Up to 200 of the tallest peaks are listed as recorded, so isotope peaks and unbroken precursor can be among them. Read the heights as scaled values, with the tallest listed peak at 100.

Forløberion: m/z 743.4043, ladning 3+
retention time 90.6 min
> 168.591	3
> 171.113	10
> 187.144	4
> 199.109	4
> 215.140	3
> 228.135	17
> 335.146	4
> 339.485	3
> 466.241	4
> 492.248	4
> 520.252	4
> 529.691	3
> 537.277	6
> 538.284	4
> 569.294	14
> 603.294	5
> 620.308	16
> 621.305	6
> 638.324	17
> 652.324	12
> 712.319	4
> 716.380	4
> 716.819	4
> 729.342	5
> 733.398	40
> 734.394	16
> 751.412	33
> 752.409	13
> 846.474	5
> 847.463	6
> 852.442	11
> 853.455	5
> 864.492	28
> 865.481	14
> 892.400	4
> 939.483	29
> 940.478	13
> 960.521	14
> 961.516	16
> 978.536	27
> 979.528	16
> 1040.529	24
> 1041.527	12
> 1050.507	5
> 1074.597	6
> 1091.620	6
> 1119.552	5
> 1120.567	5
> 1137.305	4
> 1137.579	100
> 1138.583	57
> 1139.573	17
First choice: QSHLATILNIPTSSLNEYVK - 0.99
Calculated mass: 2227.1848 Da
Error: +2.8 ppm
Explained intensity: 82%
Bonds covered: 11 of 19
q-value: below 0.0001
Precursor neutral mass: 2227.191 Da
Explained peaks: 1137.579 y10+, 1138.583 y10+ M+1, 733.398 b7-H2O+, 751.412 b7+, 939.483 y8+, 864.492 b8+, 978.536 b9+, 1040.529 y9+, 638.324 b6+, 228.135 LN internal, 961.516 b9-NH3+, 620.308 b6-H2O+, 569.294 y10++, 960.521 b9-H2O+, 752.409 b7+ M+1, 940.478 y8+ M+1, 1041.527 y9+ M+1, 652.324 y5+, 852.442 y7+, 171.113 PT-CO internal, 1074.597 b10-NH3+, 847.463 b8-NH3+, 1091.620 b10+, 537.277 b5+, 1120.567 y10-NH3+, 1119.552 y10-H2O+, 846.474 y15++, 199.109 PT internal, 466.241 b4+, 520.252 b5-NH3+, 538.284 b5+ M+1, 187.144 TI-CO internal, 335.146 b3-H2O+, 215.140 TI internal

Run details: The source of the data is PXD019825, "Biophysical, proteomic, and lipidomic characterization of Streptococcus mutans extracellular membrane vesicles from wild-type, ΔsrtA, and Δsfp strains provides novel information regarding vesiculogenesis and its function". The sample was obtained from Streptococcus mutans serotype C. The sample: material: cytoplasmic membrane; medium: Terleckyj defined medium; genotype: sfp deletion. The digesting enzyme was trypsin. For these measurements the instrument was Q Exactive HF.